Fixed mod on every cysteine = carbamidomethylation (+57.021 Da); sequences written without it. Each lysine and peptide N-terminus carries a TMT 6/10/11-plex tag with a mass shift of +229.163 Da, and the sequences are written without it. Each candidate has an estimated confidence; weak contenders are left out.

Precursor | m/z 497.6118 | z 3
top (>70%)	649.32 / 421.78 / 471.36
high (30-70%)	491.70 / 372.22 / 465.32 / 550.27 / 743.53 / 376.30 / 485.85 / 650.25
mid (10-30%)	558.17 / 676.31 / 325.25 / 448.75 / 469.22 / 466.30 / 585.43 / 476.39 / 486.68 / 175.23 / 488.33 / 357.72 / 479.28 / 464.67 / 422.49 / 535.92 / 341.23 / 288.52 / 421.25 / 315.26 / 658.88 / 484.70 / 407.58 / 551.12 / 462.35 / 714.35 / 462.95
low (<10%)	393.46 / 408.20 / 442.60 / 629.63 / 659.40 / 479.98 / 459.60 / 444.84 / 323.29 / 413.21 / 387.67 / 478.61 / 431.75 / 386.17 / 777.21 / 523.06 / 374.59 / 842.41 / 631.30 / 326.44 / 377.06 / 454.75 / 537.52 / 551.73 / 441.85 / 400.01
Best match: AASVANVVEVM(ox)R
Certainty: 99%
Modifications: oxidation on M11
Molecular formula: C60[13C]4H112N17[15N]O20S
Calculated monoisotopic mass: 1489.8126 Da
Intensity explained: 54%
Backbone bonds with an ion: 8 of 11
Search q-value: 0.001
Observed mass: 1489.814 Da
Fragment matches: 175.23 y1, 325.25 y5^2+, 372.22 b2 or b6^2+, 374.59 y6^2+, 421.25 y3, 421.78 b7^2+, 431.75 y7^2+, 471.36 b8^2+, 491.70 parent-18^3+, 535.92 b9^2+, 550.27 y4, 551.12 y4 M+1, 558.17 b4, 585.43 b10^2+, 631.30 y5-18, 649.32 y5, 650.25 y5 M+1, 658.88 b11^2+, 743.53 b6, 842.41 b7

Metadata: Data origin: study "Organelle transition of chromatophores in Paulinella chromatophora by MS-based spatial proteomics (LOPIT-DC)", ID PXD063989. The sample is from Paulinella chromatophora. Experimental condition: material: cells; channels: 10 differential centrifugation fractions plus whole cell lysate. The proteins had been digested by trypsin. Spectra were acquired by CID fragmentation; the instrument was Orbitrap Fusion Lumos. Expect fragment mass errors of up to 0.5 m/z.